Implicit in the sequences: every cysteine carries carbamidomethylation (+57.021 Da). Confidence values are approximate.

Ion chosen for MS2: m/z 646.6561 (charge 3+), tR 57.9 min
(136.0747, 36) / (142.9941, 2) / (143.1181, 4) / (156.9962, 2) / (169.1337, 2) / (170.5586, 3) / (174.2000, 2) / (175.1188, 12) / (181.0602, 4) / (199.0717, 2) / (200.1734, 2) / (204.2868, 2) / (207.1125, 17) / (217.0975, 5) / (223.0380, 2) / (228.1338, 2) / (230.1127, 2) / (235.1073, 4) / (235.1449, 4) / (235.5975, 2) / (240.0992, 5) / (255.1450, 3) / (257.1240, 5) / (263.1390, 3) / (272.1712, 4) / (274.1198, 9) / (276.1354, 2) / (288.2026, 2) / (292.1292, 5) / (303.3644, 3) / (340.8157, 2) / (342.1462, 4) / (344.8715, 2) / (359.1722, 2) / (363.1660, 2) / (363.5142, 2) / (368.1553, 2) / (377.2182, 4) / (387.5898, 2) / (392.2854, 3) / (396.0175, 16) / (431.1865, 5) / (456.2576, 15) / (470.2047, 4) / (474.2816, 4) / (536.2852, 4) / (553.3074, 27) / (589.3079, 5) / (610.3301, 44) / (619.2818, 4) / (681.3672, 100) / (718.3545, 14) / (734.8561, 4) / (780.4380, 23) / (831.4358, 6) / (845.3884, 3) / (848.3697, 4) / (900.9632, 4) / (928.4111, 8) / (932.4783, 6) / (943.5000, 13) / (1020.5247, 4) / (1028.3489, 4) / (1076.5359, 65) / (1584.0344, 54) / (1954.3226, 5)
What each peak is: y1 175.1188; y2 272.1712; y4 456.2576; y5 553.3074; y6 610.3301; y7 681.3672; y8 780.4380; y9 943.5000; y10²⁺ 536.2852; b2 235.1073; b3 363.1660; b5 619.2818; y2-NH3 255.1450; b2-H2O 217.0975; a2 207.1125; int VAG 228.1338; int TQ 230.1127; int YV-CO 235.1449; int QQ 257.1240; int YV 263.1390; int FQ 276.1354; int QY 292.1292; immonium Y 136.0747
Best hit: SFQQQFTQYVAGPPSPR
Estimated confidence: almost certain
Molecular formula: C88H128N24O26
Calculated mass: 1936.9432 Da
Error: +1.7 ppm
Intensity explained: 54%
Bond coverage: 12 of 16
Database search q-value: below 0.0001
Neutral mass: 1936.946 Da
Order not shown by the fragments: S1-F2, F6-T7, P14-S15
Likely interfering peptide: SQGSTLEDWIR/2 at m/z 646.32, with y2 288.2026; y3 474.2816; y4 589.3079; y5 718.3545; y6 831.4358; y7 932.4783; y9 1076.5359

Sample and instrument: The sample analysed here came from Schistosoma mansoni. Sample conditions: material: esophageal fragment of adult worm; time: adult, 45 days after mouse infection. Digested with trypsin. Measured on Q Exactive HF.